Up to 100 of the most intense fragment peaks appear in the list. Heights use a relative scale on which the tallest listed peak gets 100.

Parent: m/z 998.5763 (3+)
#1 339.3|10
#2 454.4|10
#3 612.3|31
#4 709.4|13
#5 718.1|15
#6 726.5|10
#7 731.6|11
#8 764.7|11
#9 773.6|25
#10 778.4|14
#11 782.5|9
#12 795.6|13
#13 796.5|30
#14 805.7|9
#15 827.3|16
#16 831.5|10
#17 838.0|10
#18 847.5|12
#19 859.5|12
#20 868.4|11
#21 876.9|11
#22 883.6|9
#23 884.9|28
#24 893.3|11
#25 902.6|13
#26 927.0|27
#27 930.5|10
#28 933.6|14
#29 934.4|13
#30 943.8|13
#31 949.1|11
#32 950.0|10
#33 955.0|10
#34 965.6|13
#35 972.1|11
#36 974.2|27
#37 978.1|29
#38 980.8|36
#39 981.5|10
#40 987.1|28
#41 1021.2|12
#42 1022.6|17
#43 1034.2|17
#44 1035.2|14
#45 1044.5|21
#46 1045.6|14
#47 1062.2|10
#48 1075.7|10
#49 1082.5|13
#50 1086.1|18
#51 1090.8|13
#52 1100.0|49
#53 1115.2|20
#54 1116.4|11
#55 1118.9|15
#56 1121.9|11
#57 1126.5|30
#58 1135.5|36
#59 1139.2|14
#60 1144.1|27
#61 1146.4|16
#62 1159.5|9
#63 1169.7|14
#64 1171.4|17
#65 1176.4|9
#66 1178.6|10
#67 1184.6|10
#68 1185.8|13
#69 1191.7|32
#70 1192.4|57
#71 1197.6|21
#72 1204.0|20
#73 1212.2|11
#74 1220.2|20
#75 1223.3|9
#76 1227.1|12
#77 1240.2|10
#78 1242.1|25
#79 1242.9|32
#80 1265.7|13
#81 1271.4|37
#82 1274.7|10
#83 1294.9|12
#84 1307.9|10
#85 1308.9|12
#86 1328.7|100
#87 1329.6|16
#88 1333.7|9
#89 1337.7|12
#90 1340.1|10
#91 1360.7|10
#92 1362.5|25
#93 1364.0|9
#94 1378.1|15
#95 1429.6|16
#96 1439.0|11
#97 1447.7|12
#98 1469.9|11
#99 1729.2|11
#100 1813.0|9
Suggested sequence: NLIGLQSHLLGLSLIGVNEILAITGDPSK(+8.01)
Assignment confidence: good, 85%
PTMs: a heavy SILAC label on K29
Molecular formula: C128[13C]6H229N33[15N]2O41
Monoisotopic mass: 2992.7052 Da
Precursor error: +0.6 ppm
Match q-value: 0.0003
Protein's organism: Staphylococcus aureus
Observed mass: 2992.707 Da
Stretches of unproven order: N1-S7, H8-V17, N18-E19, T24-G25, P27-K29
Labelled peaks:
ion	m/z
y3	339.3
y4	454.4
y6	612.3
b7-NH3	709.4
b7	726.5
y8	796.5
y10	1022.6
b21-H2O++	1090.8
b21++	1100.0
b22++	1135.5
b23++	1191.7
y24++ or b24++	1242.1
y12	1265.7
b26++ or b13-H2O	1328.7
b17	1729.2

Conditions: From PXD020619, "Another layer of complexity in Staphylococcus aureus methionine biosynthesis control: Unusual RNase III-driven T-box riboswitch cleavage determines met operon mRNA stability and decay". The sample comes from Staphylococcus aureus subsp. aureus str. Newman. The peptides come from proteins digested with trypsin. Fragmented by CID. Fragments were measured at unit resolution, so match them within 0.5 m/z.